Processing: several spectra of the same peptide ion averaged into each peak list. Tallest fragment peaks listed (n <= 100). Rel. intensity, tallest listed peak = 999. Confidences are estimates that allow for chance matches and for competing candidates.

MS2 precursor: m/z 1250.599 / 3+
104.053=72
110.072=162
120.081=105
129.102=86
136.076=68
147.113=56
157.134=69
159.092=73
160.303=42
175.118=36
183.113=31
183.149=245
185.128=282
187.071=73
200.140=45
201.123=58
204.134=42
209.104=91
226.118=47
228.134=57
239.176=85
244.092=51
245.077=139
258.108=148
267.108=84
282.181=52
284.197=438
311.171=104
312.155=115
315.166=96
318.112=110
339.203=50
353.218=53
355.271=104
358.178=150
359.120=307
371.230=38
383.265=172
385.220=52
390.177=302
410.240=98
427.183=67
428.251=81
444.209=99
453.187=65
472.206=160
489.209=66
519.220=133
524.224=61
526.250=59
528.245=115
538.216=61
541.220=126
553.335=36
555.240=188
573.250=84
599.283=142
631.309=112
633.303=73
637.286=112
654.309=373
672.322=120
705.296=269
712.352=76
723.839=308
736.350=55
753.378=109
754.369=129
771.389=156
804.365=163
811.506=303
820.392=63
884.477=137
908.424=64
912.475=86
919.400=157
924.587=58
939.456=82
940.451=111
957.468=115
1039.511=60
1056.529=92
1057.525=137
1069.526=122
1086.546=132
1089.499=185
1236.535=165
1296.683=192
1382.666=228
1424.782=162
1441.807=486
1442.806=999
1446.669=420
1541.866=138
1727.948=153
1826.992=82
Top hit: LAVVSTANQDSPLMGEAISGASGFPIM[+15.9949]GLDVWEHAY
Estimated confidence: 0.90
Molecular formula: C166H253N41O54S2
Theoretical neutral mass: 3748.7753 Da
Explained intensity: 40%
Protein match: Superoxide dismutase [Mn] (sodA, P00448)
Taxon: Escherichia coli
Ion assignments:
- imm(M), 104.053
- imm(H), 110.072
- imm(F), 120.081
- imm(Y), 136.076
- a2, 157.134
- imm(W), 159.092
- b2, 185.128
- int GEA, 258.108
- b3, 284.197
- int MGE, 318.112
- a4, 355.271
- int PIM[+15.9949], 358.178
- b4, 383.265
- y3, 390.177
- int WEH, 453.187
- y4, 519.220
- int WEHA, 524.224
- int PLMGE, 528.245
- b6-18, 553.335
- int PLMGEA, 599.283
- y5, 705.296
- y12(2+), 723.839
- y6, 804.365
- b9, 884.477
- y7, 919.400
- b11, 1086.546
- y9, 1089.499
- y10, 1236.535
- b13, 1296.683
- y12-64, 1382.666
- y12, 1446.669

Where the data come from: The sample originates from Escherichia coli. Fragmentation by HCD.